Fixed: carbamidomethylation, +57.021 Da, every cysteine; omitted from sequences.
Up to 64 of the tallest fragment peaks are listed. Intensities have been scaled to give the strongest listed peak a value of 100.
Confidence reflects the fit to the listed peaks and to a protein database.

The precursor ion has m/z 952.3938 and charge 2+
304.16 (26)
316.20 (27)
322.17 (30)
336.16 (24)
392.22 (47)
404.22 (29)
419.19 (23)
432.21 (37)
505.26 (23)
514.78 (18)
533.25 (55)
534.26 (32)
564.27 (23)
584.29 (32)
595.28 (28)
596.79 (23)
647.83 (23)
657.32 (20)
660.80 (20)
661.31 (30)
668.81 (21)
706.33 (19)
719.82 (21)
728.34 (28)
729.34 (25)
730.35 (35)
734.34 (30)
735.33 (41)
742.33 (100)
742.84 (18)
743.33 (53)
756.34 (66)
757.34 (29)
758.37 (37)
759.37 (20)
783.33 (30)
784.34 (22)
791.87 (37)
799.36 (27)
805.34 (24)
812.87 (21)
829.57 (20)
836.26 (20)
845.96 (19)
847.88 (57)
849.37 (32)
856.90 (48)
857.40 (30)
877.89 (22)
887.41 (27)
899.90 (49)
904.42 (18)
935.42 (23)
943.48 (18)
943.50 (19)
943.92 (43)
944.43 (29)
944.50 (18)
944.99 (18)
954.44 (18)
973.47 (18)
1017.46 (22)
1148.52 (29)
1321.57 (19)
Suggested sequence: YMHTPQENFDGYVESS
Probability: 99%
Modified residues: none | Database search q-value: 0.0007 | Species: Saccharomyces cerevisiae | Measured neutral mass: 1902.773 Da | Order taken from the database: Y1-M2, P5-Q6, N8-F9, D10-G11, E14-S15
Interpreted peaks: 322.17: y3, 584.29: y5, 756.34: y7, 1017.46: y9, 805.34: y14^2+, 432.21: b3, 533.25: b4, 758.37: b6, 887.41: b7, 1148.52: b9, 660.80: b11^2+, 742.33: b12^2+, 791.87: b13^2+, 899.90: b15^2+, 304.16: y3-18, 404.22: a3, 505.26: a4, 730.35: a6, 973.47: a8, 943.50: parent-18^2+, 757.34: y7 M+1, 759.37: b6 M+1

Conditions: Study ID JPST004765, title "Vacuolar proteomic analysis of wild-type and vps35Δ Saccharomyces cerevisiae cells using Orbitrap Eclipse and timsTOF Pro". Biological source: Saccharomyces cerevisiae. Sample details: strain: BY4741; material: isolated vacuoles; genotype: vps35 deletion; time: stationary phase. The digest was prepared with trypsin. The fragment scans are low resolution (about ±0.5 m/z).